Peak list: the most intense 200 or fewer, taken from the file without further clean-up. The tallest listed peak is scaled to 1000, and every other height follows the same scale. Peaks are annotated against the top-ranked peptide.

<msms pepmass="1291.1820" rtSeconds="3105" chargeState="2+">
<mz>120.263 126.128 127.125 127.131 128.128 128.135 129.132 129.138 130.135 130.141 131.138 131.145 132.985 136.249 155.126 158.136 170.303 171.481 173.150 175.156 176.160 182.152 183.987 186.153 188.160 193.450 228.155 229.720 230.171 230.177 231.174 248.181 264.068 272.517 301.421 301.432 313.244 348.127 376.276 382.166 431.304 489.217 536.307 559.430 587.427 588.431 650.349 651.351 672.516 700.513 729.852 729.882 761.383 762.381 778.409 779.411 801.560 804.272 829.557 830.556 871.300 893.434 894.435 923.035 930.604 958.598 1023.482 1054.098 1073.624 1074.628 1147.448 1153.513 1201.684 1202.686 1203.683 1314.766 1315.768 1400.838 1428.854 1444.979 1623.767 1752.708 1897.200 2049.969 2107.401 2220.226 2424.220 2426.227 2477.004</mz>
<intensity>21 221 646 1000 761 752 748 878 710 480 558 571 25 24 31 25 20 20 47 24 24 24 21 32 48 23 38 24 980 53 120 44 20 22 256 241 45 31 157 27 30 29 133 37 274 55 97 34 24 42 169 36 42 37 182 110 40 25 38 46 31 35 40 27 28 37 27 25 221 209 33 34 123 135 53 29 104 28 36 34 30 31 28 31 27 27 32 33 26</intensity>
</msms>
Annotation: 376.276 = y_1, 536.307 = y_2, 650.349 = y_3, 778.409 = y_4, 893.434 = y_5, 1153.513 = y_7, 1623.767 = y_11, 587.427 = b_1, 700.513 = b_2, 829.557 = b_3, 958.598 = b_4, 1073.624 = b_5, 761.383 = y_4-NH3, 559.430 = a_1, 672.516 = a_2, 801.560 = a_3, 930.604 = a_4, 230.171 = intact tag, 126.128 = tag reporter, 127.125 = tag reporter, 127.131 = tag reporter, 128.128 = tag reporter, 128.135 = tag reporter, 129.132 = tag reporter, 129.138 = tag reporter, 130.135 = tag reporter, 130.141 = tag reporter, 131.138 = tag reporter, 131.145 = tag reporter, 231.174 = intact tag M+1, 588.431 = b_1 M+1, 651.351 = y_3 M+1, 762.381 = y_4-NH3 M+1, 779.411 = y_4 M+1, 1074.628 = b_5 M+1
Putative peptide: [+229.1629]-K[+229.1629]LEEDQ[+0.9840]IIMEDQNC[+57.0215]K[+229.1629] (prob. 70%); alternatively [+229.1629]-K[+229.1629]LEEDQIIMEDQNC[+57.0215]K[+229.1629] as its M+1 isotope (prob. 15%)
Deamidation and a 13C precursor both add about 1 Da.
Protein: Myosin-9 (Myh9, Q8VDD5); Position in protein: 975-989

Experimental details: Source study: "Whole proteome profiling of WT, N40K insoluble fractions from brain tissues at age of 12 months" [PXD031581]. Sampled organism(s): Mus musculus. Sample details: run type: fraction series; material: hippocampus; time: 12 months of age; extract: RIPA-insoluble fraction (8 M urea, 2% SDS); tmt mix: wild type and N40K transgenic; fraction: 34. Enzyme: trypsin. The measurements used Q Exactive HF as the mass spectrometer and HCD for fragmentation.